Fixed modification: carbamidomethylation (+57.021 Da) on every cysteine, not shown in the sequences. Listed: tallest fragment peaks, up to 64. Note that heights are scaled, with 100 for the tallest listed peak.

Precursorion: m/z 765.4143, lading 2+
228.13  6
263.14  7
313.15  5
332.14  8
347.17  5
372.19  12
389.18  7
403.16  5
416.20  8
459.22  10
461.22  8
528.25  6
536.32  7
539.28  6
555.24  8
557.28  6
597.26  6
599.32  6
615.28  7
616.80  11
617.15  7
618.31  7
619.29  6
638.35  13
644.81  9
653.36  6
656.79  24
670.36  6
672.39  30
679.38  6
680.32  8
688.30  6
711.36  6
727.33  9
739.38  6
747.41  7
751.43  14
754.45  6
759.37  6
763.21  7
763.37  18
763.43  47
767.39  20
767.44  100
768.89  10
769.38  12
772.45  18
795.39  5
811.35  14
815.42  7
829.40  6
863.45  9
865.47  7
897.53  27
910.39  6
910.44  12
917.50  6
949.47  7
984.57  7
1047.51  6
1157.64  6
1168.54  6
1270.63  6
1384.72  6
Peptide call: (-17.03)-QIFSSSPKPESVIK
Probability correct: 0.99
PTMs: cyclisation to pyroglutamate on the N-terminus | Calculated mass: 1528.8137 Da | Precursor error: +0.2 ppm | Intensity explained: 16% | Bond coverage: 7 of 13 | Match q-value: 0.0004 | Neutral mass: 1528.814 Da
Ions assigned:
* 372.19 = b3
* 459.22 = b4
* 528.25 = b5-H2O
* 615.28 = b6-H2O
* 653.36 = y12^2
* 672.39 = y6
* 897.53 = y8
* 984.57 = y9
* 1270.63 = b12

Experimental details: Taxonomy: Arabidopsis thaliana. The peptides come from proteins digested with trypsin. The peptides were measured on maXis.